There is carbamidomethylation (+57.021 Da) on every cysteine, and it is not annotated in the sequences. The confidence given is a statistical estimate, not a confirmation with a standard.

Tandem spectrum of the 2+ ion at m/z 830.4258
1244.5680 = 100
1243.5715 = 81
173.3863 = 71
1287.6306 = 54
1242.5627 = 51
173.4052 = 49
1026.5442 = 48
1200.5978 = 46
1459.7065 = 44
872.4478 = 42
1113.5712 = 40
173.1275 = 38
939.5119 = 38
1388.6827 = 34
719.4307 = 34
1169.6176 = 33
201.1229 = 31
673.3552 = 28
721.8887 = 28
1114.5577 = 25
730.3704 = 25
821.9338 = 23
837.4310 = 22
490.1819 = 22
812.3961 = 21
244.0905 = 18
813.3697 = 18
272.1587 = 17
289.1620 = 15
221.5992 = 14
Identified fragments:
- y7, 719.4307
- y9, 939.5119
- y10, 1026.5442
- y11, 1113.5712
- y12, 1200.5978
- y13, 1287.6306
- y14, 1388.6827
- y15, 1459.7065
- y15++, 730.3704
- b2, 201.1229
- b3, 272.1587
- a2, 173.1275
Sequences that fit:
1. TVATSSSSGYGTILTSK (0.99)
Chemical formula: C70H118N18O28
Calculated monoisotopic mass: 1658.8363 Da
Precursor mass error: +0.5 ppm
Share of listed intensity explained: 40%
Cleavages seen: 8 of 16
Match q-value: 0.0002
Protein: Lipoprotein with Yx(FWY)xxD motif (FEAC_16380, A0A0D8FTF1)
Protein's organism: Ferrimicrobium acidiphilum

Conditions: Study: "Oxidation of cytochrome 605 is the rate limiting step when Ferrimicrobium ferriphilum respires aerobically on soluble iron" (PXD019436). Taxon: Ferrimicrobium acidiphilum DSM 19497. Sample details: run type: fraction series; strain: DSM 19497; material: cells; fraction: basic reverse phase fraction 05. The digest was prepared with trypsin. Spectra were acquired by HCD fragmentation; the instrument was Orbitrap Fusion.